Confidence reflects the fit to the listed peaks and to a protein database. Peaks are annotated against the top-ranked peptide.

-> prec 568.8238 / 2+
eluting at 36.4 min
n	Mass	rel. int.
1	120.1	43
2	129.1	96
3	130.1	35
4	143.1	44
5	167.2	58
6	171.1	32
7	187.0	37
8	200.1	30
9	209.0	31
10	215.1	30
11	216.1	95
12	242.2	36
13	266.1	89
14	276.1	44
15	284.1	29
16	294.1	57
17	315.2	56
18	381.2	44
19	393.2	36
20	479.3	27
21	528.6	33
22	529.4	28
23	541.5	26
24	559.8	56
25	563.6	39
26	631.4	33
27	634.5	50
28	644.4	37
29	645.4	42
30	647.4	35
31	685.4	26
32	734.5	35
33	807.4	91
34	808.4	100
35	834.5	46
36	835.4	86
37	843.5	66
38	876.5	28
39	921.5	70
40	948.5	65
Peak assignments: {"y6": 631.4, "y8 +VL": 843.5, "b2 +H(cam)V": 294.1, "b3 +V": 393.2, "b6 +LGA": 634.5, "b8 +IE": 876.5, "y1-H2O": 129.1, "a1": 167.2, "a2": 266.1, "p-H2O^2": 559.8}
Best candidate: H(cam)VVLGAIENK - 45%; or (cam)-HVVLGAIENK - 15%
Same sequence; the site is what is uncertain.
Observed mass: 1135.633 Da

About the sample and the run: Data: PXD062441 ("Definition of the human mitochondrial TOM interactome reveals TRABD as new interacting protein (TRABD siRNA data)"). The sample material stems from Homo sapiens. Experimental condition: strain: HEK293 Flp-In T-REx; material: whole cell lysate; medium: SILAC DMEM high glucose with 10% dialyzed FBS; time: 72 h after siRNA transfection; silac mix: TRABD siRNA versus non-targeting siRNA. Digestion was done with trypsin. Fragmentation: HCD; instrument: Orbitrap Ascend. Expect fragment mass errors of up to 0.5 m/z.